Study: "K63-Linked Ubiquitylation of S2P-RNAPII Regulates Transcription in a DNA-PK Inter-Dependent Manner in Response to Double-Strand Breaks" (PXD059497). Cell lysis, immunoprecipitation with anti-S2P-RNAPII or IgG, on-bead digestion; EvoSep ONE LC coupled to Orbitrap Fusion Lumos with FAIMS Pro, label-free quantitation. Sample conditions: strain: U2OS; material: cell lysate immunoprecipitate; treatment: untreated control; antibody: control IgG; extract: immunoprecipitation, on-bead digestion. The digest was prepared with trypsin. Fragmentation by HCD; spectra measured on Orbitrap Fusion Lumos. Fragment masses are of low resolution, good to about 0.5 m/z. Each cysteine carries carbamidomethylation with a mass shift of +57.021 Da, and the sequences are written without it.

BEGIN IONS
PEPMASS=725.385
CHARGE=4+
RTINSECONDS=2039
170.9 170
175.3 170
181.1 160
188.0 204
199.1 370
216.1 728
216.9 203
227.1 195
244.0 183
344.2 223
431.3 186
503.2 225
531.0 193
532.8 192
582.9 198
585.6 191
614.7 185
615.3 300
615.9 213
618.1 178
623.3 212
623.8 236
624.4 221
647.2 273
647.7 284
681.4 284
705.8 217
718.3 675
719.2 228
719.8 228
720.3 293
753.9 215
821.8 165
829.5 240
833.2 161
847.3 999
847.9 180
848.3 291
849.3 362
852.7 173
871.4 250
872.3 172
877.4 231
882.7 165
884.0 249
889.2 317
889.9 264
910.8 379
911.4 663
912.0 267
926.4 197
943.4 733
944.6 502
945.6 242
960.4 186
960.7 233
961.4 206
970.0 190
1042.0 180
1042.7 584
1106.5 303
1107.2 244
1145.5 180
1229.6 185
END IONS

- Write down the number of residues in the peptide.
  The peptide is 27 residues long.

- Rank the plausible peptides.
  SQQSAGKEYVGIVRLHNAIEGGTQLSR (confidence 99%)

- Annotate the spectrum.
  - y8, 847.3
- y9-NH3, 943.4
- b2, 216.1
- y7, 718.3
- y17^2, 911.4
- y9-NH3 M+1, 944.6
- b2-NH3, 199.1
- y20^2, 1106.5
- b18^3, 647.2
- b16^2, 877.4
- y7 M+1, 719.2
- y4, 503.2
- b3 or b7^2, 344.2
- a2 or y3^2, 188.0
- b16^3, 585.6
- b18^2, 970.0
- y9 or y18^2, 960.4
- b4, 431.3
- y19^2, 1042.0
- y11, 1145.5
- y24^3, 852.7
- y1, 175.3
- y16^2, 882.7